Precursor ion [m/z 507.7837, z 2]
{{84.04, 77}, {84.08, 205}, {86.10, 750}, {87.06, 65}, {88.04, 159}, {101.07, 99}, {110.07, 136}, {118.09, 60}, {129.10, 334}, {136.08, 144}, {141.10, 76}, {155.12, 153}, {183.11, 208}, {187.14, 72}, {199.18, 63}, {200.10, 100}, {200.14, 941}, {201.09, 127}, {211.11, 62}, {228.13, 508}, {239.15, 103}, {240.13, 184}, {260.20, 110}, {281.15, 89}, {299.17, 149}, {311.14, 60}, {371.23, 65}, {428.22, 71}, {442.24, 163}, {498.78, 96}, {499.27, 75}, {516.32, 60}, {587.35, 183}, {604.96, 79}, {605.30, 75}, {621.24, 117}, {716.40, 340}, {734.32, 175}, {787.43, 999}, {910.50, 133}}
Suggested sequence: NLAEAQQKL
Posterior probability: 99%
Mods: none
Calculated monoisotopic mass: 1013.5506 Da
Precursor mass error: +2.3 ppm
Explained intensity: 68%
Bonds covered: 6 of 8
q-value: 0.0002
Protein: Hsp90 co-chaperone Cdc37-like 1 (CDC37L1, Q7L3B6)
Location: 70-78
Species: Homo sapiens
Neutral mass: 1013.553 Da
Residues the ladder does not order: N1-L2
Ions assigned:
E-H2O immonium: 84.04
K-NH3 immonium: 84.08
L/I immonium: 86.10
a1: 87.06
Q immonium: 101.07
int. AQ: 200.10
a2: 200.14
int. AE: 201.09
b2-NH3: 211.11
b2: 228.13
y2: 260.20
b3: 299.17
y3-NH3: 371.23
b4: 428.22
b8++: 442.24
prec-H2O++: 498.78
prec-NH3++: 499.27
y4: 516.32
y5: 587.35
y6: 716.40
y7: 787.43

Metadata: The sample derives from Homo sapiens. Sample details: run type: fraction series; strain: SK-N-MC expressing HLA-A*02:01; material: cells; health: Ewing sarcoma; treatment: interferon gamma; dose: 100 IU/mL; time: 24 h; extract: HLA class I peptides (bb7.2 immunoprecipitation); fraction: 3. The samples were not digested with a protease. The instrument in this experiment was Orbitrap Fusion; ions were fragmented by HCD.